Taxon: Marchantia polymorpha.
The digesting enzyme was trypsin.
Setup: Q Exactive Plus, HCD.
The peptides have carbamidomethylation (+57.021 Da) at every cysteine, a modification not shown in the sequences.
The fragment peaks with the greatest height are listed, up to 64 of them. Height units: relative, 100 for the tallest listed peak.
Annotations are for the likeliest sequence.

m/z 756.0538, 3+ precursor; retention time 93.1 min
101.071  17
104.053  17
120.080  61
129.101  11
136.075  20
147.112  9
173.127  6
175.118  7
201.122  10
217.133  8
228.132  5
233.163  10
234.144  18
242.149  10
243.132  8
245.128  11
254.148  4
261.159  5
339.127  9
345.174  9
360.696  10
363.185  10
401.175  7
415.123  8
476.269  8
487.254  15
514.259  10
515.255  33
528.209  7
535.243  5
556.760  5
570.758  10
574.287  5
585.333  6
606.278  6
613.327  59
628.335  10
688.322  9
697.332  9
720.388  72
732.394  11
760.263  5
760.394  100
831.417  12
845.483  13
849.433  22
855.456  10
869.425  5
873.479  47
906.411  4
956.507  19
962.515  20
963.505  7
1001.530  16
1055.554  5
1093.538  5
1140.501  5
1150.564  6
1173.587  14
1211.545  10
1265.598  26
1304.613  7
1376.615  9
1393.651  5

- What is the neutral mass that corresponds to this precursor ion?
  2265.140 Da, where the mass equals 3 times (m/z − 1.00728).

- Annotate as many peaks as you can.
  - 147.11: y1
- 234.14: y2
- 363.19: y3
- 476.27: y4
- 720.39: y6
- 360.70: y6(2+)
- 849.43: y7
- 962.52: y8
- 1150.56: y10
- 1265.60: y11
- 1393.65: y12
- 697.33: y12(2+)
- 401.18: b3
- 514.26: b4
- 613.33: b5
- 760.39: b6
- 873.48: b7
- 1001.53: b8
- 1173.59: b10
- 1304.61: b11
- 129.10: y1-18
- 345.17: y3-18
- 831.42: y7-18
- 1376.62: y12-17
- 688.32: y12-18(2+)
- 855.46: b7-18
- 585.33: a5
- 732.39: a6
- 845.48: a7
- 217.13: internal PF-28
- 233.16: internal FI-28
- 242.15: internal IQ
- 243.13: internal LE
- 245.13: internal PF
- 261.16: internal FI
- 487.25: internal LEPF
- 574.29: internal PFLES
- 101.07: imm(Q)
- 104.05: imm(M)
- 120.08: imm(F)

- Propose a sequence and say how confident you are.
  REDLVFIQN(+0.98)GMLEPFLESK
Match confidence: very high

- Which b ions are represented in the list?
  b3, b4, b5, b6, b7, b8, b10 and b11.

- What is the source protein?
  Uncharacterized protein (Mp_6g14820, A0AAF6BS44), residues 162 to 180.

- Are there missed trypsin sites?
  1; cleavage was missed after R1.